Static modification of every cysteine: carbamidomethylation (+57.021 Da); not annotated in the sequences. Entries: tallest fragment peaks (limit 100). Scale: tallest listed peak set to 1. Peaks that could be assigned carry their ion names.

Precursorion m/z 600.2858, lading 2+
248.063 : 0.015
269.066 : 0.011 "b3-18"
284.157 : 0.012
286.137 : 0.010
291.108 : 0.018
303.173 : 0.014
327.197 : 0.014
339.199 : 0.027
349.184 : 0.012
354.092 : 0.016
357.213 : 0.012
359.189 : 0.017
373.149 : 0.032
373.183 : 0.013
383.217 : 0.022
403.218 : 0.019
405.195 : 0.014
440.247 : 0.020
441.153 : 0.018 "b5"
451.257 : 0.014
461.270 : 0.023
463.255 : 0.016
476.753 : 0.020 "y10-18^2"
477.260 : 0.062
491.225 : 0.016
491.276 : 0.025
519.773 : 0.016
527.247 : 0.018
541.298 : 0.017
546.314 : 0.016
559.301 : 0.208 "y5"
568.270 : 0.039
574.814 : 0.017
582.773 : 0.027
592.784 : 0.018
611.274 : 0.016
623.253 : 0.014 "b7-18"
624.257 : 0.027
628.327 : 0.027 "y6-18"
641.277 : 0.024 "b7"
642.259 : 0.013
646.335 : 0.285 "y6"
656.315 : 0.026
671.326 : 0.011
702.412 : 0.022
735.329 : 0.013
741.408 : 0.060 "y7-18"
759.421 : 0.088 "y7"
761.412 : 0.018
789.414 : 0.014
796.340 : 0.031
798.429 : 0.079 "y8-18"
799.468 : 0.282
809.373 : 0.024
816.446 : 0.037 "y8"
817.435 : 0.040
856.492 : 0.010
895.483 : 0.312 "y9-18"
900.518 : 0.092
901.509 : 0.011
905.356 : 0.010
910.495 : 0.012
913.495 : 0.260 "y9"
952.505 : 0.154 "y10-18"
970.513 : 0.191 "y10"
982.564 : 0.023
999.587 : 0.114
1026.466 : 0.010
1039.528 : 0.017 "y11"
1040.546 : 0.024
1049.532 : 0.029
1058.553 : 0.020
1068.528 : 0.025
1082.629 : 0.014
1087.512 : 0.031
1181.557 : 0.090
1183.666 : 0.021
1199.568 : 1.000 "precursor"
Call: CS[-18.0106]GPGLSPGMVR
Assignment confidence: fair, 80%
Could also be: none

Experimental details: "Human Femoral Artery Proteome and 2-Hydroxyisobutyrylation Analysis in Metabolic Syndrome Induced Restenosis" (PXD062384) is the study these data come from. organism=Homo sapiens. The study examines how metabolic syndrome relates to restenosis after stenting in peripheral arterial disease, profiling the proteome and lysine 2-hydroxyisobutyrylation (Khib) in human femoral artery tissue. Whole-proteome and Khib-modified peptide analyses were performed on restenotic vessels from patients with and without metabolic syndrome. Tissue ground in liquid nitrogen, lysed in Triton X-100 buffer with protease inhibitors, acetone precipitated, trypsin digested, reduced and alkylated, desalted on Strata X SPE; Khib peptide enrichment for the modification analysis; timsTOF Pro LC-MS/MS. Digestion of the proteins employed trypsin. Spectra from timsTOF Pro. Processing: isotope clusters collapsed and converted to charge 1; other peaks left as measured.